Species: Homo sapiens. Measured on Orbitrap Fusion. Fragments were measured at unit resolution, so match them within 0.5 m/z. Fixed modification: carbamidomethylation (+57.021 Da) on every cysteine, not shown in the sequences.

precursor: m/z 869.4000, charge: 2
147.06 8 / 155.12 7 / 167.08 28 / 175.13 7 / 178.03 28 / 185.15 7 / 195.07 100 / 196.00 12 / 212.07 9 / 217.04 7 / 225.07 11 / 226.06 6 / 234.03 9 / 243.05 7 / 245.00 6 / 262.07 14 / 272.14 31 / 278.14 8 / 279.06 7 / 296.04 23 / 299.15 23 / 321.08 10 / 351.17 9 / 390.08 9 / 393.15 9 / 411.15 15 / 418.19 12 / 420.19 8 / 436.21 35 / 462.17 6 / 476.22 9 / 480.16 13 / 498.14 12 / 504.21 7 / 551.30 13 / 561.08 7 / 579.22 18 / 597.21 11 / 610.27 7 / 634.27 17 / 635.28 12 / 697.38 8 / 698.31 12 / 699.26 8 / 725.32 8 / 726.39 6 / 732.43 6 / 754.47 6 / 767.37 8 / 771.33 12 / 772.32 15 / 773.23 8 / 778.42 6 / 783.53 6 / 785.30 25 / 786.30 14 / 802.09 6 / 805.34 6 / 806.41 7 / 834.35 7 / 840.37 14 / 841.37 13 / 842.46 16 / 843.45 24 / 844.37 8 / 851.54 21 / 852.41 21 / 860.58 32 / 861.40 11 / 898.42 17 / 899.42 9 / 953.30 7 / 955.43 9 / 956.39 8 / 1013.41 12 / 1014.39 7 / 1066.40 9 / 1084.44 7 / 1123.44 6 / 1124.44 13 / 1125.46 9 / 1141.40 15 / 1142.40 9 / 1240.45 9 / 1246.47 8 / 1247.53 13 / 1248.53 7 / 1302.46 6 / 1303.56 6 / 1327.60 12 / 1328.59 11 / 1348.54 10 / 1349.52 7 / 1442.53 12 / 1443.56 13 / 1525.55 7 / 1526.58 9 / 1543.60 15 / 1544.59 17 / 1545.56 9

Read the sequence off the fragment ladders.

Neutral precursor mass: 1736.785 Da, from m/z 869.4000 at charge 2+.

y series, read from the C-terminus, starting from water plus a proton (19.018):
y ion 155.12: +136.10 = an unresolved gap
y ion 212.07: +56.95 = G
y ion 299.15: +87.08 = S
y ion 436.21: +137.06 = H
y ion 551.30: +115.09 = D
y ion 698.31: +147.01 = F
y ion 785.30: +86.99 = S
y ion 898.42: +113.12 = L/I
y ion 1013.41: +114.99 = D
y ion 1141.40: +127.99 = K/Q
y ion 1240.45: +99.05 = V
y ion 1327.60: +87.15 = S
y ion 1442.53: +114.93 = D
y ion 1543.60: +101.07 = T
Subtract the last y ion from the whole peptide (MH+): 194.19 = a gap that could be G + H, or P + P

b ladder, read from the N-terminal end, beginning with a proton (1.007):
b2 195.07: +194.06 = a gap that could be G + H, or P + P
b3 296.04: +100.97 = T
b4 411.15: +115.11 = D
b5 498.14: +86.99 = S
b6 597.21: +99.07 = V
b7 725.32: +128.11 = K/Q
b8 840.37: +115.05 = D
b9 953.30: +112.93 = L/I
b ion 1302.46: +349.16 = a gap that could be W + Y
b ion 1526.58: +224.12 = a gap that could be H + S
What is left from the last b ion to MH+ less water: 193.20 = an unresolved gap

Together the steps give (194.06 Da)TDSV(K/Q)DLSFDHSG(136.10 Da), with each open stretch written as its mass. Each L may be isoleucine.

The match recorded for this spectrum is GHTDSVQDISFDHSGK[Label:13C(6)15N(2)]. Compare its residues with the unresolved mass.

194.06 Da is GH, whose residues add up to 194.080.
136.10 Da is K[Label:13C(6)15N(2)], whose residues add up to 136.109.
Calculated mass 1736.785 Da; observed 1736.785 Da.

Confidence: confident
Marked peaks: b2 195.07; y4 436.21; p-H2O^2 860.58; a2 167.08; y7 785.30; y3 299.15; b3 296.04; b6-H2O 579.22; y8 898.42; y14+i 1544.59; y14^2 772.32; b4 411.15; y10 1141.40; y14 1543.60; b8 840.37; y7+i 786.30; y5 551.30; y13+i 1443.56; b5-H2O 480.16; y10-NH3 1124.44; y13 1442.53; y9 1013.41; y12 1327.60; y6 698.31; y4-H2O 418.19; b5 498.14; y12+i 1328.59; b6 597.21; y10-NH3+i 1125.46; y10+i 1142.40; y2 212.07; y11 1240.45; y8+i 899.42; b14 1526.58; b4-H2O 393.15; b3-H2O 278.14; b7 725.32; y7-H2O 767.37; a7 697.38; y9+i 1014.39; b9 953.30; y1 155.12; b12 1302.46; b12+i 1303.56; y10-H2O 1123.44